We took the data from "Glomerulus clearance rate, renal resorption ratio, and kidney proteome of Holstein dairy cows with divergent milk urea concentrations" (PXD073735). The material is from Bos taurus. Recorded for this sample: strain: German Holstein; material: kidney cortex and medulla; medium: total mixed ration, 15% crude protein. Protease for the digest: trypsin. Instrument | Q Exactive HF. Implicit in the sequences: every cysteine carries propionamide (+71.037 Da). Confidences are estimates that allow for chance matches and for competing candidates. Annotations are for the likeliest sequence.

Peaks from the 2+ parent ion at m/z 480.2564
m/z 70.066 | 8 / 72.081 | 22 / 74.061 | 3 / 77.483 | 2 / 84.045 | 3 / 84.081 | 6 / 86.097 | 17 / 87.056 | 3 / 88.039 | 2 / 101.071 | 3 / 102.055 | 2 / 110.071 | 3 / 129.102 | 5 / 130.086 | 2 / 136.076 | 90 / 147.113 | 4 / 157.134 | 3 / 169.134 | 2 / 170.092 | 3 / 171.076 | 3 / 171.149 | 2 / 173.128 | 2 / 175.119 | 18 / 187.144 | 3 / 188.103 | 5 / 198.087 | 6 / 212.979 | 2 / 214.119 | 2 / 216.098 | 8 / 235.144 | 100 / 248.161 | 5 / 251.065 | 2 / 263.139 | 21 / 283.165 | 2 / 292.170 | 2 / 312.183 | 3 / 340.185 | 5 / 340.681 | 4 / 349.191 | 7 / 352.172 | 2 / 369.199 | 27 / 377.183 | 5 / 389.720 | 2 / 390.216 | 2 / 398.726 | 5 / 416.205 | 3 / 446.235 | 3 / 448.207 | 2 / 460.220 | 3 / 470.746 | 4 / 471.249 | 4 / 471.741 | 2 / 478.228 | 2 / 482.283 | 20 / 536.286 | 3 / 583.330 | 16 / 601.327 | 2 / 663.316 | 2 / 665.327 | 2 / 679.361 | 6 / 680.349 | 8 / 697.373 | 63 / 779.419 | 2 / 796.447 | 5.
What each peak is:
175.119  y1 +R
369.199  y3 +GH
482.283  y4 +I
583.330  y5 +T
292.170  y5(2+)
697.373  y6 +N
349.191  y6(2+)
796.447  y7 +V
398.726  y7(2+)
263.139  b2 +YV
377.183  b3 +N
478.228  b4 +T
352.172  y3-NH3
283.165  y5-H2O(2+)
679.361  y6-H2O
680.349  y6-NH3
340.185  y6-H2O(2+)
340.681  y6-NH3(2+)
779.419  y7-NH3
389.720  y7-H2O(2+)
390.216  y7-NH3(2+)
460.220  b4-H2O
235.144  a2
471.249  precursor-H2O(2+)
471.741  precursor-NH3(2+)
188.103  internal-NT-CO
198.087  internal-NT-H2O
214.119  internal-VN
216.098  internal-NT
72.081  imm. V
74.061  imm. T
86.097  imm. L/I
87.056  imm. N
110.071  imm. H
136.076  imm. Y
Match: YVNTIGHR, probability 0.99
Modifications: none; Formula: C42H66N14O12; Theoretical neutral mass: 958.4985 Da; Share of listed intensity explained: 85%; Neutral mass: 958.498 Da; Specificity: one end was not made by the enzyme; Residues whose order the peaks leave open: G6-H7